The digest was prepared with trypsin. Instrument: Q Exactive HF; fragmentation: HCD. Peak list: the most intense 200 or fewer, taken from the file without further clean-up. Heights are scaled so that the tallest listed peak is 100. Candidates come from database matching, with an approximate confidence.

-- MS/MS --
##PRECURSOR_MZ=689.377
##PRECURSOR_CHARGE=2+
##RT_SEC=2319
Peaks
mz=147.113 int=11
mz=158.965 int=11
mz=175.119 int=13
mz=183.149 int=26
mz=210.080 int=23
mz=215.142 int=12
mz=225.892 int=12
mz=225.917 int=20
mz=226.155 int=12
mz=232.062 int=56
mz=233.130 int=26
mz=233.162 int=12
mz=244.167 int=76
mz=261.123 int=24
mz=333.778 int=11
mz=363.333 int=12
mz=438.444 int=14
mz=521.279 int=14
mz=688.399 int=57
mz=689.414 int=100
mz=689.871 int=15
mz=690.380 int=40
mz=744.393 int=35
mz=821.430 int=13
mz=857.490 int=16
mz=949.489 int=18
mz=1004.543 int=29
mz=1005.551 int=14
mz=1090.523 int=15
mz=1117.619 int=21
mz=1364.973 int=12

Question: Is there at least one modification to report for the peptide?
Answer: No modification to report.

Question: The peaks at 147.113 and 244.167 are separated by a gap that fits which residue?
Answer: Delta = 97.054; match: proline (P) (residue mass 97.053).

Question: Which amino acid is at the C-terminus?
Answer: K, that is, lysine.

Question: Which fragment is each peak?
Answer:
y1 147.113
y2 244.167
y7 744.393
y8 857.490
y9 1004.543
y10 1117.619
b2 261.123
b4 521.279
y2-H2O 226.155
a2 233.130
y9 13C 1005.551

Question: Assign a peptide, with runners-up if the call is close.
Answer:
- YPIFIGSQLDPK | 0.99

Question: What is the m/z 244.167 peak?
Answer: The signal at m/z 244.167 is annotated y2: the last 2 residues (PK), charge 1+.

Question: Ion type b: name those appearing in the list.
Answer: b2 and b4.

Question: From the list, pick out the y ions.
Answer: y1, y2, y7, y8, y9 and y10.